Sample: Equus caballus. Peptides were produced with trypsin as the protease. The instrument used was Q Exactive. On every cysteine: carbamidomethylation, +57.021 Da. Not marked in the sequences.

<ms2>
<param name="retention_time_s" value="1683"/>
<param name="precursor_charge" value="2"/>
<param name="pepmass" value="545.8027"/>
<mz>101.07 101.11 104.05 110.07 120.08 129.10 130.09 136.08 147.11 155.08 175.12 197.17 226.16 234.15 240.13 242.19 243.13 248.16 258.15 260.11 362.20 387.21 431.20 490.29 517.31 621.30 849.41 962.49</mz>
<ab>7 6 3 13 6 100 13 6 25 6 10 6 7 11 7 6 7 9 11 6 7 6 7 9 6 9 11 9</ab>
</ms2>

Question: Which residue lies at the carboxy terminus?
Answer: K (lysine).

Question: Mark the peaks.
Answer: 129.10 y1-H2O, 147.11 y1, 130.09 y1-NH3, 849.41 y7, 258.15 y2-NH3, 621.30 y5, 962.49 y8, 362.20 y3, 101.07 imm Q, 242.19 b2, 101.11 a1, 104.05 imm M

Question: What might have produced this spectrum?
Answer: KLEVMQSQK
Confidence in the match: confident, 99%